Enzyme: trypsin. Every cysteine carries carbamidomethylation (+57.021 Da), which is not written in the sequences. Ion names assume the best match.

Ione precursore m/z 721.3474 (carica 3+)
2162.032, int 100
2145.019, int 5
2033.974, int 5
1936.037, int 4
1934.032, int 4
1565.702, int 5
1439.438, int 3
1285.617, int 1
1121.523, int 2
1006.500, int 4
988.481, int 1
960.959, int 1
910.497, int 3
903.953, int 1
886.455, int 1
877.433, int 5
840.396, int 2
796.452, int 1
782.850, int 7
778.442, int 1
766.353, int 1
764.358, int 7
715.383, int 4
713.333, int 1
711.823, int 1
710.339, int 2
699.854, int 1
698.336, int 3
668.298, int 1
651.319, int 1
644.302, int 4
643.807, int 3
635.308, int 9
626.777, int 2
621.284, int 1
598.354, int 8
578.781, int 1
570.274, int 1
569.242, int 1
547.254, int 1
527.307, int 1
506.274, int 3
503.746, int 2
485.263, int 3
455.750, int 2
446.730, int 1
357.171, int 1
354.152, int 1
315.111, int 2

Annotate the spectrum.
506.274 -> y4, 635.308 -> y5 +E, 764.358 -> y6 +E, 877.433 -> y7 +L, 1006.500 -> y8 +E, 503.746 -> y8++, 1121.523 -> y9 +D, 626.777 -> y10++ +M, 782.850 -> y13++ +PTN, 960.959 -> y16++ +DKL, 2033.974 -> y17 +I, 357.171 -> b4, 485.263 -> b5 +K, 598.354 -> b6 +L, 796.452 -> b8 +PT, 910.497 -> b9 +N, 455.750 -> b9++, 578.781 -> b11++ +MD, 1285.617 -> b12 +E, 699.854 -> b13++ +L, 988.481 -> y8-H2O, 778.442 -> b8-H2O, 570.274 -> b11-NH3++, 2162.032 -> precursor

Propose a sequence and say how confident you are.
AGIDKLPTNMDELEEACKK - confident

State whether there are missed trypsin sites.
Missed sites: 2, after K5 and K18.

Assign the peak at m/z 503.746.
That peak, m/z 503.746, is y8++: the last 8 residues (ELEEACKK), charge 2+.

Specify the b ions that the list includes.
b4, b5, b6, b8, b9, b11, b12 and b13.